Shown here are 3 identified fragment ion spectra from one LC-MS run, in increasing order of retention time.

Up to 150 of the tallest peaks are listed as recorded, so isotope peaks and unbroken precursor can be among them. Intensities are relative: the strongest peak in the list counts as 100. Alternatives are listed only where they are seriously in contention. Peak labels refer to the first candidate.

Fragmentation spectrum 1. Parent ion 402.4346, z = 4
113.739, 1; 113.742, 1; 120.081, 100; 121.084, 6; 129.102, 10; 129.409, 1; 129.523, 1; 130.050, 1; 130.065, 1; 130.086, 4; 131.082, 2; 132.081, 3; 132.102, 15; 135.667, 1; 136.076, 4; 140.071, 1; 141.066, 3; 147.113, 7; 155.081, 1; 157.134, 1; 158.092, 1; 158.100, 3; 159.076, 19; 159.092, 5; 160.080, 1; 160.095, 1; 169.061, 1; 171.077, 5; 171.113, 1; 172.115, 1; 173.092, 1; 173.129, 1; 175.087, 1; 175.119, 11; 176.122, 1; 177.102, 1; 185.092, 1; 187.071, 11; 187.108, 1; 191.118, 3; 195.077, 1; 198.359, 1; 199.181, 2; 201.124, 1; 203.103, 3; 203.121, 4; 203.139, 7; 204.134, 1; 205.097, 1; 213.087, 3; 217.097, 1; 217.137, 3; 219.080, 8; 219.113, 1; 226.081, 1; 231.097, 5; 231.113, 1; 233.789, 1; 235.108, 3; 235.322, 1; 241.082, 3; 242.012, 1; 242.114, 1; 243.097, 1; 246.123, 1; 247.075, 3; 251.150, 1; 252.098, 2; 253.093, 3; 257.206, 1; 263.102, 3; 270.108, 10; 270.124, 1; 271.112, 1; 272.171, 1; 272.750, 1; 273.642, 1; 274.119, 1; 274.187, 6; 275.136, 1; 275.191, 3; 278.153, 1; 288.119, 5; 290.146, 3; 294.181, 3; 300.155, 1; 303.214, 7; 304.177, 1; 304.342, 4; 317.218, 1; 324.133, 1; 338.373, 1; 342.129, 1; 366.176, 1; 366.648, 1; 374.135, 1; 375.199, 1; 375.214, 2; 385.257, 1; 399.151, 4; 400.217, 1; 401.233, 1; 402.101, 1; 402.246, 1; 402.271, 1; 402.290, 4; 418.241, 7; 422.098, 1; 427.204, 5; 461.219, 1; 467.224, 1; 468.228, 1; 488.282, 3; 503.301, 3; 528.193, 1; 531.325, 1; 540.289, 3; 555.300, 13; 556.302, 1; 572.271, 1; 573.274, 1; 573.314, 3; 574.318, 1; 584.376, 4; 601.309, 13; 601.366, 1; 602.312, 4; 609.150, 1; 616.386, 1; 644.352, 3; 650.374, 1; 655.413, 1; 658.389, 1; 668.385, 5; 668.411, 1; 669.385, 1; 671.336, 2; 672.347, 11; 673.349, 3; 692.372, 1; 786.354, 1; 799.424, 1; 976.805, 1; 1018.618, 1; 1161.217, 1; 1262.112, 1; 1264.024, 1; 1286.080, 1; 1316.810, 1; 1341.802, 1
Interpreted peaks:
  147.113 y1 +K
  303.214 y2 +R
  418.241 y3 +D
  555.300 y4 +H
  278.153 y4++
  668.385 y5 +L
  799.424 y6 +M
  400.217 y6++
  187.071 b2 +DA
  288.119 b3 +T
  129.102 y1-H2O
  130.086 y1-NH3
  650.374 y5-H2O
  169.061 b2-H2O
  270.108 b3-H2O
  399.151 b4-H2O
  528.193 b5-H2O
  159.076 a2
  155.081 AT-H2O internal
  173.092 AT internal
  203.103 TE-CO internal
  213.087 TE-H2O internal
  219.080 DM-CO internal
  231.097 TE internal
  235.108 FD-CO internal
  247.075 DM internal
  251.150 LH internal
  253.093 HD internal
  263.102 FD internal
  366.176 LHD internal
  120.081 immonium F
  121.084 immonium F 13C
  160.080 a2 13C
  271.112 b3-H2O 13C
  556.302 y4 13C
  669.385 y5 13C
Candidate peptides:
1) DATEEFDMLHDRK: firm
Molecular formula: C67H103N19O25S
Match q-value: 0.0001

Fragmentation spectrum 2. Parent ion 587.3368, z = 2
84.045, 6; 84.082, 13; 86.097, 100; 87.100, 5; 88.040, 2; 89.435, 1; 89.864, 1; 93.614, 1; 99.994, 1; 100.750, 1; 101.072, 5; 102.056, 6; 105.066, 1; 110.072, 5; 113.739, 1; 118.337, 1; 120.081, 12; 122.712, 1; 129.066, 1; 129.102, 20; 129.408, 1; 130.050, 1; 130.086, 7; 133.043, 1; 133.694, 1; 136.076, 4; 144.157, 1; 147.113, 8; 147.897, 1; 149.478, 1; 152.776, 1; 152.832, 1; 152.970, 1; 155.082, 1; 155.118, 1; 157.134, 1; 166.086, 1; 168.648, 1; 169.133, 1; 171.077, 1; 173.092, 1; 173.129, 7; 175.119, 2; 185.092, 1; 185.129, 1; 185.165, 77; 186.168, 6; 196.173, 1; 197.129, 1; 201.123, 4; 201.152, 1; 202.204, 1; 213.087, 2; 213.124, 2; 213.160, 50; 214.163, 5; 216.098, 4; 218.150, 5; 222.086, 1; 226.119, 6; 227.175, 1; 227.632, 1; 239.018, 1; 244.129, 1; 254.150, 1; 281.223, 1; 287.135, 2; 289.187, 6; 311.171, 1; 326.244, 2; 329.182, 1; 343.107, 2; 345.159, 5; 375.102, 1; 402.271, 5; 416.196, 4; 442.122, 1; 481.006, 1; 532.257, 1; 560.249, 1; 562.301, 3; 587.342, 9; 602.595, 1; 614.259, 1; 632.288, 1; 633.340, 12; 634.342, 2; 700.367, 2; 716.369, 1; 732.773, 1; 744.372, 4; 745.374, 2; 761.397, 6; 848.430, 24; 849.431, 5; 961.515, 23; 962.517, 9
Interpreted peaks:
  147.113 y1 +K
  218.150 y2 +A
  289.187 y3 +A
  402.271 y4 +L
  562.301 y5 +C[+57.0215]
  633.340 y6 +A
  761.397 y7 +Q
  848.430 y8 +S
  961.515 y9 +L
  213.160 b2 +LV
  326.244 b3 +L
  129.102 y1-H2O
  130.086 y1-NH3
  201.123 y2-NH3
  744.372 y7-NH3
  185.165 a2
  587.342 precursor++
  157.134 LA-CO internal
  185.129 LA internal
  216.098 SQ internal
  287.135 SQA internal
  311.171 LSQ-H2O internal
  329.182 LSQ internal
  345.159 AC[+57.0215]L internal
  416.196 AC[+57.0215]LA internal
  84.045 immonium Q-NH3
  84.082 immonium K-NH3
  86.097 immonium L/I
  101.072 immonium Q
  133.043 immonium C(cam)
  87.100 immonium L/I 13C
  186.168 a2 13C
  214.163 b2 13C
  634.342 y6 13C
  745.374 y7-NH3 13C
  849.431 y8 13C
  962.517 y9 13C
Candidate peptides:
1) LVLSQAC[+57.0215]LAAK: firm
Molecular formula: C51H92N14O15S
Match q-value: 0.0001

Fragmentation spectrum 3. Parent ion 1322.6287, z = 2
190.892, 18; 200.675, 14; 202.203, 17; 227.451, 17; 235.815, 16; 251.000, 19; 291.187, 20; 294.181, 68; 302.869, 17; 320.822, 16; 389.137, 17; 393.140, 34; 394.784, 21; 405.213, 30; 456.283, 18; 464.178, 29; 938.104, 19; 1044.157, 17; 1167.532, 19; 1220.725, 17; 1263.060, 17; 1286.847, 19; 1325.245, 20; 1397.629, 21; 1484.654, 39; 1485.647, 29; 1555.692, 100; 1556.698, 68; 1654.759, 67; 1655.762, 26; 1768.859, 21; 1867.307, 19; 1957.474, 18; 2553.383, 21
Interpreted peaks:
  294.181 y2 +FK
  1167.532 y10
  1397.629 y12 +TE
  1484.654 y13 +S
  1555.692 y14 +A
  1654.759 y15 +V
  405.213 y3-H2O
  393.140 YND internal
  456.283 LQTL internal
  464.178 AYND internal
  1485.647 y13 13C
  1556.698 y14 13C
  1655.762 y15 13C
Candidate peptides:
1) AAYNDLQTLVASTEADC[+57.0215]ADLVEFK: good
Molecular formula: C114H178N28O42S
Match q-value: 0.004

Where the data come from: Proteins were digested with trypsin. Recorded on Q Exactive.